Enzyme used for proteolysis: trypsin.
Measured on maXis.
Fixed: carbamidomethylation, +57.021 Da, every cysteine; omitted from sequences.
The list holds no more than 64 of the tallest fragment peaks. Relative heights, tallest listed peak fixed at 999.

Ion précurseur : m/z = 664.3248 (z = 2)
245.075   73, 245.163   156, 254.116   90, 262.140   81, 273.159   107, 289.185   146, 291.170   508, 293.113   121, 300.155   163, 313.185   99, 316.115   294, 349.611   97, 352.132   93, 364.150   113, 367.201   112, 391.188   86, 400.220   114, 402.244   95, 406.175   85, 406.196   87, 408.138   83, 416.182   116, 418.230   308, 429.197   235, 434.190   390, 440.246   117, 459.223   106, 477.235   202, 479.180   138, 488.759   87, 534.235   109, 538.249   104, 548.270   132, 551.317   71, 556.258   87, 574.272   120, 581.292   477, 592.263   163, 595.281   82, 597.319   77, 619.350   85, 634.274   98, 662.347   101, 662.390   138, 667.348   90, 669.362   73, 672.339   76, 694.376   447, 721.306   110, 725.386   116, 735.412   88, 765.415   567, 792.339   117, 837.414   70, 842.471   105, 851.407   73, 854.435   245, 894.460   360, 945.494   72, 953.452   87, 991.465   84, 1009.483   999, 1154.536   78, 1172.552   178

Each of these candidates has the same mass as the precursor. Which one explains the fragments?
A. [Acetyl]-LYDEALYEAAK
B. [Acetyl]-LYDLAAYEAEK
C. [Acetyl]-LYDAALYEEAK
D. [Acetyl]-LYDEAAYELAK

The peptide is [Acetyl]-LYDEALYEAAK (A).

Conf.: probable
Interpreted peaks: 289.185 (y3) | 418.230 (y4) | 581.292 (y5) | 694.376 (y6) | 765.415 (y7) | 894.460 (y8) | 1009.483 (y9) | 1172.552 (y10) | 434.190 (b3) | 634.274 (b5) | 400.220 (y4-H2O) | 991.465 (y9-H2O) | 1154.536 (y10-H2O) | 416.182 (b3-H2O) | 291.170 (a2) | 406.196 (a3) | 245.075 (internal DE) | 293.113 (internal YE) | 316.115 (internal DEA) | 364.150 (internal YEA) | 408.138 (internal YDE) | 429.197 (internal DEAL) | 477.235 (internal EALY) | 479.180 (internal YDEA)